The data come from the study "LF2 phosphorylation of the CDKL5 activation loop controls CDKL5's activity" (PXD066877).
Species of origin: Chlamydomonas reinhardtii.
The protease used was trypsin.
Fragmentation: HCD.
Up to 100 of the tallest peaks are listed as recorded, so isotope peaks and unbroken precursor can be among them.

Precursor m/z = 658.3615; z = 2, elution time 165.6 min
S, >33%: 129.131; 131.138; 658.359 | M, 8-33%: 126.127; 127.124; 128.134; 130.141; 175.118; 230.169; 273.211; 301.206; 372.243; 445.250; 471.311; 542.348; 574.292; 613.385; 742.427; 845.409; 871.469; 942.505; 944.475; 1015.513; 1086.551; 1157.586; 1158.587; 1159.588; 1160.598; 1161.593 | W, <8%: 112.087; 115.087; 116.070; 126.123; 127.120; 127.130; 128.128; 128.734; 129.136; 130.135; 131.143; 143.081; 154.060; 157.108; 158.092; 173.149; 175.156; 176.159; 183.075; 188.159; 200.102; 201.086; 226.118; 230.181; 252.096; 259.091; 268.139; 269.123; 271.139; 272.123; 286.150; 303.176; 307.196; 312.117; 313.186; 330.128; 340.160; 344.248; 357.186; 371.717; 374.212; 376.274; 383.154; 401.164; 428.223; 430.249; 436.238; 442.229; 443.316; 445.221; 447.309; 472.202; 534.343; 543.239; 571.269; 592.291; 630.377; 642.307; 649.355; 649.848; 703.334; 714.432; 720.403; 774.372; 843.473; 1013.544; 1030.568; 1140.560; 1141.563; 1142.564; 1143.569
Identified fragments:
* 175.118 = y1 +R
* 303.176 = y2 +Q
* 374.212 = y3 +A
* 445.250 = y4 +A
* 574.292 = y5 +E
* 703.334 = y6 +E
* 774.372 = y7 +A
* 845.409 = y8 +A
* 944.475 = y9 +V
* 1015.513 = y10 +A
* 301.206 = b1 +[+229.1629]-A
* 372.243 = b2 +A
* 471.311 = b3 +V
* 542.348 = b4 +A
* 613.385 = b5 +A
* 742.427 = b6 +E
* 871.469 = b7 +E
* 942.505 = b8 +A
* 1013.544 = b9 +A
* 157.108 = y1-H2O
* 158.092 = y1-NH3
* 286.150 = y2-NH3
* 357.186 = y3-NH3
* 428.223 = y4-NH3
* 273.211 = a1
* 344.248 = a2
* 443.316 = a3
* 714.432 = a6
* 843.473 = a7
* 649.355 = p-H2O(2+)
* 649.848 = p-NH3(2+)
* 658.359 = p(2+)
* 115.087 = int AA-CO
* 143.081 = int AA
* 183.075 = int AE-H2O
* 200.102 = int AQ
* 201.086 = int AE
* 259.091 = int EE
* 271.139 = int AAQ
* 272.123 = int AAE
* 312.117 = int AEE-H2O
* 313.186 = int AVAA
* 330.128 = int AEE
* 401.164 = int AAEE
* 112.087 = imm(R-NH3)
* 230.169 = cleaved tag
* 126.123 = reporter
* 126.127 = reporter
* 127.120 = reporter
* 127.124 = reporter
* 127.130 = reporter
* 128.128 = reporter
* 128.134 = reporter
* 129.131 = reporter
* 129.136 = reporter
* 130.135 = reporter
* 130.141 = reporter
* 131.138 = reporter
* 131.143 = reporter
Sequence: [+229.1629]-AAVAAEEAAQR (99%)
Molecular formula: C52[13C]4H95N16[15N]O19
Precursor error: -0.8 ppm
Matched intensity: 80%
Backbone bonds with an ion: 10 of 10
From protein: EF-hand domain-containing protein (CHLRE_12g538850v5, A0A2K3D5B9)
Protein positions: 228-238
Observed mass: 1314.708 Da
Order not shown by the fragments: none